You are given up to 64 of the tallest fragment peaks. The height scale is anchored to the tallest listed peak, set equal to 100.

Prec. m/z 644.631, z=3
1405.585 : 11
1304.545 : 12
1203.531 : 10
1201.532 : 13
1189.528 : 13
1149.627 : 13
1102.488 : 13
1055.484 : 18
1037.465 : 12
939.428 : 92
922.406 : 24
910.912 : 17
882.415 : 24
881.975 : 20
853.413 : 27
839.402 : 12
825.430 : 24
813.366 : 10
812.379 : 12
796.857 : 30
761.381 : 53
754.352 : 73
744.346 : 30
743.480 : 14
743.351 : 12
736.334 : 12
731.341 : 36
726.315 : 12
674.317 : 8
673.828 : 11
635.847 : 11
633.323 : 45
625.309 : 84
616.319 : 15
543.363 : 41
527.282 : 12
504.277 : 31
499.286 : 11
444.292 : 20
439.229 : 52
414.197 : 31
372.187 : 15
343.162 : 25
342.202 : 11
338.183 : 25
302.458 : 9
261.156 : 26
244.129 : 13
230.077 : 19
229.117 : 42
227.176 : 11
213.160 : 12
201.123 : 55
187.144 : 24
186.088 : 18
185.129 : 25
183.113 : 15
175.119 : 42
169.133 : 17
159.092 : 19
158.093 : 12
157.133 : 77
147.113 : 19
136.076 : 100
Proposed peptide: AINDLTDSYGQEWTYR - 99%
Monoisotopic mass: 1930.8697 Da; Backbone bonds with an ion: 13 of 15; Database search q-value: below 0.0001; Neutral mass: 1930.871 Da; Residues whose order the peaks leave open: A1-I2, N3-D4
Peak annotations: 136.076 is immonium Y; 939.428 is y7; 625.309 is y4; 157.133 is a2; 754.352 is y5; 201.123 is internal DL-CO; 439.229 is y3; 175.119 is y1; 229.117 is internal DL; 414.197 is b4; 338.183 is y2; 185.129 is b2; 343.162 is internal IND; 922.406 is y7-NH3; 882.415 is y6; 230.077 is internal ND; 159.092 is immonium W; 186.088 is internal GQ; 1189.528 is y9; 1102.488 is y8; 1304.545 is y10; 158.093 is y1-NH3; 812.379 is b8-H2O; 736.334 is y5-H2O; 743.351 is b7; 527.282 is b5; 499.286 is a5; 1405.585 is y11; 813.366 is b8-NH3

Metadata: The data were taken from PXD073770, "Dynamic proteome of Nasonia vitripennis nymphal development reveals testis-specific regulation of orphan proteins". The sample was obtained from Nasonia vitripennis. Protein digestion was performed with trypsin. Mass spectrometer: Q Exactive HF.